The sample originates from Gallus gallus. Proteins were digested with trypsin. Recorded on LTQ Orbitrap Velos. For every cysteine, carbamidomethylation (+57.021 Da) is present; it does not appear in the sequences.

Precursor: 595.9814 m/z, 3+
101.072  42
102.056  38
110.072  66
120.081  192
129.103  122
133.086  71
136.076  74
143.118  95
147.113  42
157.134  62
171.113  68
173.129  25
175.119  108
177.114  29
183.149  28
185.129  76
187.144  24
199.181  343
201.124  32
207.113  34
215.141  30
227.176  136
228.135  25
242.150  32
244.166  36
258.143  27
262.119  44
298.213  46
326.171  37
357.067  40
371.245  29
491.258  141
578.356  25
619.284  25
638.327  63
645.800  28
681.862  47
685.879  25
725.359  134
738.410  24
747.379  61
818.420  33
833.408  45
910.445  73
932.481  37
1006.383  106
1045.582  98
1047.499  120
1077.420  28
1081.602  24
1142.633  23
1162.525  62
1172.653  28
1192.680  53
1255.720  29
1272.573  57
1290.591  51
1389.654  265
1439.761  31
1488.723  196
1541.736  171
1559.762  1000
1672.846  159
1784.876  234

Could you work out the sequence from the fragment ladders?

The 3+ precursor at m/z 595.9814 corresponds to a neutral mass of 1784.922 Da.

y ladder, read from the C-terminal end, beginning with water plus a proton (19.018):
y1 175.119: +156.101 = R
y 619.284: +444.165 = a gap (residues unknown)
y 747.379: +128.095 = K
y 910.445: +163.066 = Y
y 1047.499: +137.054 = H
y 1162.525: +115.026 = D
y 1290.591: +128.066 = Q
y 1389.654: +99.063 = V
y 1488.723: +99.069 = V
y 1559.762: +71.039 = A
y 1672.846: +113.084 = L/I
From the final y ion to the full peptide (MH+): 113.08 = L/I

b series, reading in from the N-terminus, initial value a proton (1.007):
b2 227.176: +226.169 = perhaps L/I + L/I
b3 298.213: +71.037 = A

That gives LLAVVQDHYK(444.165 Da)R; these steps do not settle the rest. Mass does not tell L from I, so L stands for either.

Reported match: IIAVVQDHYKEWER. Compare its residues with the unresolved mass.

444.165 = EWE (calculated 444.164)
Whole peptide: calculated 1784.921 Da, measured 1784.922.

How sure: near certain
Fragment annotation:
m/z 101.072: immonium Q
m/z 102.056: immonium E
m/z 110.072: immonium H
m/z 136.076: immonium Y
m/z 143.118: int. AV-CO
m/z 157.134: int. IA-CO
m/z 171.113: int. AV
m/z 175.119: y1
m/z 185.129: int. IA
m/z 199.181: a2
m/z 227.176: b2
m/z 228.135: int. VQ
m/z 258.143: int. KE
m/z 298.213: b3
m/z 619.284: y4
m/z 645.800: y9++
m/z 747.379: y5
m/z 910.445: y6
m/z 1047.499: y7
m/z 1162.525: y8
m/z 1272.573: y9-H2O
m/z 1290.591: y9
m/z 1389.654: y10
m/z 1488.723: y11
m/z 1559.762: y12
m/z 1672.846: y13